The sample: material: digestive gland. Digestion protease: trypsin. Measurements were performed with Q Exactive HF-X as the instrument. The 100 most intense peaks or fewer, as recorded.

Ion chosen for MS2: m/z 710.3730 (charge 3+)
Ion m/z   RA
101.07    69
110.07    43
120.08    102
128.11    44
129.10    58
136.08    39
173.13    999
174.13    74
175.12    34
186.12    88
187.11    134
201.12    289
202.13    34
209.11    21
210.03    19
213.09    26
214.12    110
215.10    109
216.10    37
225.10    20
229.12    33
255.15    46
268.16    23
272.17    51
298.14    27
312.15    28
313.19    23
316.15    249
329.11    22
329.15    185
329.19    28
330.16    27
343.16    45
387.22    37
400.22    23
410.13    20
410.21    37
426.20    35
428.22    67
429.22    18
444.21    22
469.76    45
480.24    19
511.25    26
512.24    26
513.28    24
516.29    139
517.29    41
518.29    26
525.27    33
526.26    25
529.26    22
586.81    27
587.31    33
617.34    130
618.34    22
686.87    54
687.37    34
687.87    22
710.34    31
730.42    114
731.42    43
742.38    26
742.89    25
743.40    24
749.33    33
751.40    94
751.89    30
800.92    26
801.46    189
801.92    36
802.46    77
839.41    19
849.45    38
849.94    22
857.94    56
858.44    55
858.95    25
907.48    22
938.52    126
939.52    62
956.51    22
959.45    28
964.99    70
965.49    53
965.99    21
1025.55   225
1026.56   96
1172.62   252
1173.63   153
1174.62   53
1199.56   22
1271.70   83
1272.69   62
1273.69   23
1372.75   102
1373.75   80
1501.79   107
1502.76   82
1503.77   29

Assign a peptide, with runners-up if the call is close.
TVDVNVETVFSHALTPFPR, probability 99%

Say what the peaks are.
110.07 immonium H, 120.08 immonium F, 173.13 a2, 174.13 a2 M+1, 175.12 y1, 186.12 int VN-CO, 187.11 int VD-CO, 201.12 b2, 202.13 b2 M+1, 209.11 int HA, 214.12 int VN, 215.10 int VD, 225.10 int SH, 255.15 y2-NH3, 272.17 y2, 298.14 b3-H2O, 313.19 int VNV, 316.15 b3, 329.15 int DVN, 343.16 int NVE, 428.22 int VDVN, 429.22 int VDVN M+1, 444.21 int NVET, 469.76 y8(2+), 511.25 b5-H2O, 512.24 b5-NH3, 513.28 y9(2+), 516.29 y4, 517.29 y4 M+1, 529.26 b5, 586.81 y10(2+), 587.31 y10(2+) M+1, 617.34 y5, 618.34 y5 M+1, 686.87 y12(2+), 687.37 y12(2+) M+1, 687.87 y12(2+) M+2, 730.42 y6, 731.42 y6 M+1, 742.38 y13-H2O(2+), 751.40 y13(2+), 800.92 y14(2+), 801.46 y7, 802.46 y7 M+1, 849.45 y15-NH3(2+), 857.94 y15(2+), 858.44 y15(2+) M+1, 858.95 y15(2+) M+2, 907.48 y16(2+), 938.52 y8, 939.52 y8 M+1, 964.99 y17(2+), 965.49 y17(2+) M+1, 965.99 y17(2+) M+2, 1025.55 y9, 1026.56 y9 M+1, 1172.62 y10, 1173.63 y10 M+1, 1174.62 y10 M+2, 1271.70 y11, 1372.75 y12, 1373.75 y12 M+1, 1501.79 y13

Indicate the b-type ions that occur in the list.
b2, b3 and b5.

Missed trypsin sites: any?
Count: 0.

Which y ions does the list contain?
y1, y2, y4, y5, y6, y7, y8, y9, y10, y11, y12, y13, y14, y15, y16 and y17.

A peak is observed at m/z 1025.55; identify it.
The peak at m/z 1025.55 comes from y9, that is, the last 9 residues (SHALTPFPR), charge 1+.